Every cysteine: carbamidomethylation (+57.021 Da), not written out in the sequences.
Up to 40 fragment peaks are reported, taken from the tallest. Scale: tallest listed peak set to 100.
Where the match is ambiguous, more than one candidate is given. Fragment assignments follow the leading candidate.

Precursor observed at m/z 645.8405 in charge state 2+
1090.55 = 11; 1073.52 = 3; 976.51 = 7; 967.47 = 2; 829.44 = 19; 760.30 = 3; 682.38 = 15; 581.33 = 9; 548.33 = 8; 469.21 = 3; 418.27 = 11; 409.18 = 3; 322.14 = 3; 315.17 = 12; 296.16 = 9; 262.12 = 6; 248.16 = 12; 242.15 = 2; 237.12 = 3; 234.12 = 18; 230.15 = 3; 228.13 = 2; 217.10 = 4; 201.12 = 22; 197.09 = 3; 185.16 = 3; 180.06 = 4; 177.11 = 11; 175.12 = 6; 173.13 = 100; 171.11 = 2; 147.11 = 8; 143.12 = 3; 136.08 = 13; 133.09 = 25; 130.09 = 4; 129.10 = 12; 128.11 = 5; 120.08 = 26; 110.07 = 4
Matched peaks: 147.11 [y1 +K] | 248.16 [y2 +T] | 418.27 [y4 +GL] | 581.33 [y5 +Y] | 682.38 [y6 +T] | 829.44 [y7 +F] | 976.51 [y8 +F] | 1090.55 [y9 +N] | 201.12 [b2 +SI] | 315.17 [b3 +N] | 129.10 [y1-H2O] | 130.09 [y1-NH3] | 230.15 [y2-H2O] | 1073.52 [y9-NH3] | 173.13 [a2] | 143.12 [GL-CO internal] | 171.11 [GL internal] | 228.13 [IN internal] | 234.12 [NF-CO internal] | 262.12 [NF internal] | 322.14 [TYG internal] | 409.18 [NFF internal] | 469.21 [FTYG internal] | 120.08 [Imm-F] | 136.08 [Imm-Y]
Proposed peptides:
1. SINFFTYGLTK, probability 99%
Chemical formula: C62H91N13O17 | Calculated mass: 1289.6656 Da | Intensity explained: 78% | Bonds covered: 8 of 10 | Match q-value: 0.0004 | Protein: Rim2 protein (DASC09_045350, A0AAV5QQJ6) | Position in protein: 155-165 | Residues the ladder does not order: S1-I2, G8-L9

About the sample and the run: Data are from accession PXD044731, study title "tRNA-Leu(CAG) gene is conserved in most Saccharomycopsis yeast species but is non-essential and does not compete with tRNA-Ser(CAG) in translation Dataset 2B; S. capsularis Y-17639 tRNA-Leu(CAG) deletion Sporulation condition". The analysed material came from Saccharomycopsis capsularis. Sample details: strain: NRRL Y-17639; genotype: tRNA-Leu(CAG) deletion; material: cells; treatment: sporulation condition; medium: YM agar; time: 24 days at 25 °C. The enzyme used for digestion was trypsin. Instrument = Q Exactive. Charge deconvolution was applied to those fragments whose charge was readable.